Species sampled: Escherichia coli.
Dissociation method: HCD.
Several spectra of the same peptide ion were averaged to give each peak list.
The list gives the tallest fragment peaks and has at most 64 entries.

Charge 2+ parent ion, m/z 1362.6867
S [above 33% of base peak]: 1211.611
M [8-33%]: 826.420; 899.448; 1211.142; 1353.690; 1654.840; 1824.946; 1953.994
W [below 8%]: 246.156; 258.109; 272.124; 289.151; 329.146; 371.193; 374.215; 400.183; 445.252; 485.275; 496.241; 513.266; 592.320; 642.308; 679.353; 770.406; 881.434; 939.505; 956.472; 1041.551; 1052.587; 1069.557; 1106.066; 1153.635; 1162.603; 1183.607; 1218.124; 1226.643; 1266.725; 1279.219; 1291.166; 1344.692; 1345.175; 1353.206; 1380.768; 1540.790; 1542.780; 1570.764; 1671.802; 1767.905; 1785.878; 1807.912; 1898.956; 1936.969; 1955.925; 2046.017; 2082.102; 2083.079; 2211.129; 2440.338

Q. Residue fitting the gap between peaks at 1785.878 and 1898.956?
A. The peaks are 113.078 apart, matching leucine or isoleucine (L/I) with residue mass 113.084.

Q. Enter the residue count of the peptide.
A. Its length is 24 residues.

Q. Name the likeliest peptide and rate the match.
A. AAEELEKEGINC(+57.02)NLTLLFSFAQAR (very high)

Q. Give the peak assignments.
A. 1824.946 (y16) | 1654.840 (y14) | 1953.994 (y17) | 1353.690 (precursor-H2O(2+)) | 826.420 (y7) | 679.353 (y6) | 939.505 (y8) | 1041.551 (y18(2+)) | 1153.635 (y10) | 1540.790 (y13) | 1052.587 (y9) | 2083.079 (y18+i) | 2082.102 (y18) | 1767.905 (y15) | 592.320 (y5) | 445.252 (y4) | 1380.768 (y12) | 2211.129 (y19) | 1266.725 (y11) | 1106.066 (y19(2+)) | 246.156 (y2) | 374.215 (y3) | 1162.603 (y20(2+)) | 496.241 (b5-H2O) | 272.124 (b3) | 1218.124 (y21-H2O(2+)) | 1936.969 (y17-NH3) | 1785.878 (b16) | 1898.956 (b17) | 2046.017 (b18) | 1807.912 (y16-NH3)